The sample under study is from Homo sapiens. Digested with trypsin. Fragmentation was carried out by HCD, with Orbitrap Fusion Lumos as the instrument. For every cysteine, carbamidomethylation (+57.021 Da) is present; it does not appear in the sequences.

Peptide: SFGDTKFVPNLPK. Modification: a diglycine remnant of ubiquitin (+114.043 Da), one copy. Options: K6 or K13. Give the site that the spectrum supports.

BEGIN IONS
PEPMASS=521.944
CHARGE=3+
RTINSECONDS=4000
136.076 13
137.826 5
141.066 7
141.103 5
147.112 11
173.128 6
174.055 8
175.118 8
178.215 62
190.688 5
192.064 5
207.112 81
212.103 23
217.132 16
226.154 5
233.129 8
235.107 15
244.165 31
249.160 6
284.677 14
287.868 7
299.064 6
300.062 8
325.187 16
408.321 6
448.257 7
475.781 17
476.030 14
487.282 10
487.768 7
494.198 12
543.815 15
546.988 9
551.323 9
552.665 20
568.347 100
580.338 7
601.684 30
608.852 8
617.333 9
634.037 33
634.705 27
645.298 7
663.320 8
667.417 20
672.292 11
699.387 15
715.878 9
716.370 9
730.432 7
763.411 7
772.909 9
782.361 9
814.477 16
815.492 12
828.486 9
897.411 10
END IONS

The modification must be on K6, not on K13, to fit y2 at 244.165, y5 at 568.347 and y6 at 667.417. K6 is the site: SFGDTK(gg)FVPNLPK.

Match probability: 0.99
Peak identities: y1 (147.112); a2 (207.112); y2-18 (226.154); b2 (235.107); y2 (244.165); y5^2 (284.677); int(PNL) (325.187); y5-17 (551.323); y5 (568.347); y6 (667.417); y7 (814.477); b7 (897.411)